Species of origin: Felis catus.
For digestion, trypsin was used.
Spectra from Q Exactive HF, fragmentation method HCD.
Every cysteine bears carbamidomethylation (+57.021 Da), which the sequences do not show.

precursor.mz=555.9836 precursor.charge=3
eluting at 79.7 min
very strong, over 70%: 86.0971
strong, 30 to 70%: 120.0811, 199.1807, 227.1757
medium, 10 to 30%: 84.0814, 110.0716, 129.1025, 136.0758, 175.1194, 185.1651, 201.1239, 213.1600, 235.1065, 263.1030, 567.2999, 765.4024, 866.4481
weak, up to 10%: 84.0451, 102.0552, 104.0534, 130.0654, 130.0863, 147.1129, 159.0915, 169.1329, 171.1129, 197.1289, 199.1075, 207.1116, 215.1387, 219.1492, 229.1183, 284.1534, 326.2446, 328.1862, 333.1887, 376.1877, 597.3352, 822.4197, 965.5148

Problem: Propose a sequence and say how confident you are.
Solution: ILVLDFVTPTPHGTR 99%

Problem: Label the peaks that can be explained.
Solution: 86.0971 is imm L/I; 110.0716 is imm H; 120.0811 is imm F; 171.1129 is int(TP-CO); 175.1194 is y1; 185.1651 is int(LV-CO); 199.1075 is int(TP); 199.1807 is a2; 201.1239 is int(VT); 213.1600 is int(LV); 227.1757 is b2; 229.1183 is int(LD); 235.1065 is int(DF-CO); 263.1030 is int(DF); 284.1534 is y5++; 326.2446 is b3; 328.1862 is int(VLD); 333.1887 is y3; 376.1877 is int(LDF); 567.2999 is y5; 765.4024 is y7; 866.4481 is y8; 965.5148 is y9

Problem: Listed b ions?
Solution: b2 and b3.

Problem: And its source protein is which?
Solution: Thioredoxin reductase 1, cytoplasmic (TXNRD1, A0ABI7XWG7), residues 203 to 217.

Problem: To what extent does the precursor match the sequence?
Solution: Theoretical m/z = 555.9823, thus error = +2.4 ppm.

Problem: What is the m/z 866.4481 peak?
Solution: The signal at m/z 866.4481 corresponds to y8, namely the last 8 residues (TPTPHGTR), charge 1+.